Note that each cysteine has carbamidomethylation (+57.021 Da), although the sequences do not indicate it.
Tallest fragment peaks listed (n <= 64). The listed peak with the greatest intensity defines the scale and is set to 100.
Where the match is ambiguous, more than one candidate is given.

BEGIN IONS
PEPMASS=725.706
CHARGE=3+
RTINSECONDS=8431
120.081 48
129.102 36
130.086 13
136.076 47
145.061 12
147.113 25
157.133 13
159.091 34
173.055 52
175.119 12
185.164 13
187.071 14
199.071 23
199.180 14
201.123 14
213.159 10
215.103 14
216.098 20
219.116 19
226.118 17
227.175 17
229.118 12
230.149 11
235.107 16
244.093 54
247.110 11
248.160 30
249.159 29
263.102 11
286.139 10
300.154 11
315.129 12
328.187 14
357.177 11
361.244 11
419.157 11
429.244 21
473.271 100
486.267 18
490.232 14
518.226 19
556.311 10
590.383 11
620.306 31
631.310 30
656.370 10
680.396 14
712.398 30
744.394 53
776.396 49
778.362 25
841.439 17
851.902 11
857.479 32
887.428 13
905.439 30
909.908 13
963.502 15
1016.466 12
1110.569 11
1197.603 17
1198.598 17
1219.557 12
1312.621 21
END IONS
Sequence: M(ox)VDGVLLLVDAQEGVM(ox)PQTK 0.99
Formula: C93H159N23O32S2 | Theoretical neutral mass: 2174.0963 Da | Intensity explained: 48% | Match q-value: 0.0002 | Residues whose order the peaks leave open: M1-V2, D3-G4, D10-Q12, G14-V15, P17-Q18
Fragment matches: 129.10 -> y1-H2O+, 130.09 -> y1-NH3+, 147.11 -> y1+, 219.12 -> a2+, 230.15 -> y2-H2O+, 247.11 -> b2+, 248.16 -> y2+, 286.14 -> VDA internal, 315.13 -> DAQ internal, 328.19 -> LVD internal, 419.16 -> b4+, 473.27 -> y4+, 490.23 -> a5+, 518.23 -> b5+, 556.31 -> y5-CH4SO+, 620.31 -> y5+, 631.31 -> b6+, 680.40 -> b7-CH4SO+, 712.40 -> y7-CH4SO+, 744.39 -> b7+, 776.40 -> y7+, 841.44 -> y8-CH4SO+, 857.48 -> b8+, 887.43 -> y8-H2O+, 905.44 -> y8+, 1016.47 -> y9-NH3+, 1219.56 -> y11+

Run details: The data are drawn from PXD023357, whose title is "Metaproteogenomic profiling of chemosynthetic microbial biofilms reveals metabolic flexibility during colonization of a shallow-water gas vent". Sample conditions: organism: microbial mat metagenome (Epsilon- and Gammaproteobacteria); material: filamentous microbial biofilm; setting: shallow-water marine gas vent, about 3 m depth; extract: total protein, Laemmli buffer and urea, in-gel trypsin digest; method: label-free nanoLC-MS/MS, C18, Q Exactive HF, data-dependent acquisition. The proteins were cleaved with trypsin.